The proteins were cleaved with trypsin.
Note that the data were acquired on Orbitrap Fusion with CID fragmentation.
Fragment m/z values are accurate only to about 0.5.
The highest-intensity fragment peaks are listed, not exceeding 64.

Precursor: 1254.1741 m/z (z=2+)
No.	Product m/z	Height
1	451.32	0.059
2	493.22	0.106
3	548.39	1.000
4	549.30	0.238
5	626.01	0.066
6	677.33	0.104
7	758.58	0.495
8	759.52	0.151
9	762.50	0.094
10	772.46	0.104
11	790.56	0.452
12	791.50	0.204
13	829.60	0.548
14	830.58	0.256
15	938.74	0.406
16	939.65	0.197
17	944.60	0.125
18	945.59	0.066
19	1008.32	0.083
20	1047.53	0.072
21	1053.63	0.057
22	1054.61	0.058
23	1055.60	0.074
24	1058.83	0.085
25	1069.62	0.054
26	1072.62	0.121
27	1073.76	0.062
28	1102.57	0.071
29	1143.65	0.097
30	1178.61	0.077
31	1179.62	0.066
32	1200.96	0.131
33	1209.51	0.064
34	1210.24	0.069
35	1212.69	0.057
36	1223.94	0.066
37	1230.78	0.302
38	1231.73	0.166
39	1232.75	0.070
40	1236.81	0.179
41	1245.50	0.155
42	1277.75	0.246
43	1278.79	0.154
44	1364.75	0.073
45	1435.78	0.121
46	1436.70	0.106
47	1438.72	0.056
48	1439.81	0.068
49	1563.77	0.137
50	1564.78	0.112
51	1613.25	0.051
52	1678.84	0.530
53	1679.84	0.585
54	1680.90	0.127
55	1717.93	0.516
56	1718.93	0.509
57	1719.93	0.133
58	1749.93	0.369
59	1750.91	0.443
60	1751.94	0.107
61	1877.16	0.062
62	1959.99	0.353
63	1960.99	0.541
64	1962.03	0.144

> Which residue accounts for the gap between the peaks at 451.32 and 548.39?
Taking the difference yields 97.07, in agreement with proline (P), residue mass 97.05.

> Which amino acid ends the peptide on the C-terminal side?
K, that is, lysine.

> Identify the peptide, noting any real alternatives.
- [+304.2071]-STPSLPC[+57.0215]MVSAQDAPLPK[+304.2071] - 99%

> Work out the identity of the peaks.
{"y(1)": 451.32, "b(2)": 493.22, "y(2)": 548.39, "y(2) isotope": 549.30, "b(4)": 677.33, "y(4)": 758.58, "y(4) isotope": 759.52, "a(5)": 762.50, "b(5)-H2O": 772.46, "b(5)": 790.56, "b(5) isotope": 791.50, "y(5)": 829.60, "y(5) isotope": 830.58, "y(6)": 944.60, "y(6) isotope": 945.59, "y(16) 2+": 1008.32, "b(7)": 1047.53, "y(7)-H2O": 1054.61, "y(7)-NH3": 1055.60, "y(17) 2+": 1058.83, "y(7)": 1072.62, "y(7) isotope": 1073.76, "y(8)": 1143.65, "b(8)": 1178.61, "b(8) isotope": 1179.62, "y(9)-H2O": 1212.69, "y(9)": 1230.78, "y(9) isotope": 1231.73, "parent-H2O 2+": 1245.50, "b(9)": 1277.75, "b(9) isotope": 1278.79, "b(10)": 1364.75, "b(11)": 1435.78, "b(11) isotope": 1436.70, "b(12)": 1563.77, "b(12) isotope": 1564.78, "b(13)": 1678.84, "b(13) isotope": 1679.84, "y(13)": 1717.93, "y(13) isotope": 1718.93, "b(14)": 1749.93, "b(14) isotope": 1750.91, "b(16)": 1959.99}